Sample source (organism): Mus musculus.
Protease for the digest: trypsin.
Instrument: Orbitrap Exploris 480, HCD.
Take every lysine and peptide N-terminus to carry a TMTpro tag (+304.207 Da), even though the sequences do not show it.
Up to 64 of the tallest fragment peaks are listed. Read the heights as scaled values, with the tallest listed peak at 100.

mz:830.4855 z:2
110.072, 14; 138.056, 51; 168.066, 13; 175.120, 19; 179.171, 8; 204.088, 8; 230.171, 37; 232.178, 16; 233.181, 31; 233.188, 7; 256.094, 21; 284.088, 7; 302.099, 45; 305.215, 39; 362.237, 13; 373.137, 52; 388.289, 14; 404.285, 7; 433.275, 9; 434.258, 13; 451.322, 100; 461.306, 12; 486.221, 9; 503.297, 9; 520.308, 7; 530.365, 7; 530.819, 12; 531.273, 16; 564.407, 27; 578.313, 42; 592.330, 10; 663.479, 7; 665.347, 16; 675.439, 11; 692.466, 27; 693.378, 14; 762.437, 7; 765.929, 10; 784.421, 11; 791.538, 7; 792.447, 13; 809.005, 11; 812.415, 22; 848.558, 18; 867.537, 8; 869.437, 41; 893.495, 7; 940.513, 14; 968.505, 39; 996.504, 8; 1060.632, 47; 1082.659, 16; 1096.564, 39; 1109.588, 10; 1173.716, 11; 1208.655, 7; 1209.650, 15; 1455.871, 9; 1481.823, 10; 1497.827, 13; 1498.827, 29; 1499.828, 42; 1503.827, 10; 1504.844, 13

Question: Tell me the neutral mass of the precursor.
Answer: From (m/z − 1.00728) × 2 we get 1658.956 Da.

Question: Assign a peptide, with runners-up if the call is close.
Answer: GTDSFGVQIK
Estimated probability: 99%

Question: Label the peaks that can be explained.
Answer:
mz,ion
305.215,tag ion
362.237,b1
451.322,y1
564.407,y2
578.313,b3
665.347,b4
675.439,y3-NH3
692.466,y3
784.421,a5
791.538,y4
812.415,b5
848.558,y5
869.437,b6
940.513,a7
968.505,b7
1082.659,y7
1096.564,b8
1209.650,b9

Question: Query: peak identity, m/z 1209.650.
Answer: That's b9 at m/z 1209.650, in other words the first 9 residues (GTDSFGVQI), charge 1+.

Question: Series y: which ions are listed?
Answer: y1, y2, y3, y4, y5 and y7.

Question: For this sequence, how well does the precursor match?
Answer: A theoretical m/z of 830.4817 puts the error at +4.6 ppm.

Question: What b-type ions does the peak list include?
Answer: b1, b3, b4, b5, b6, b7, b8 and b9.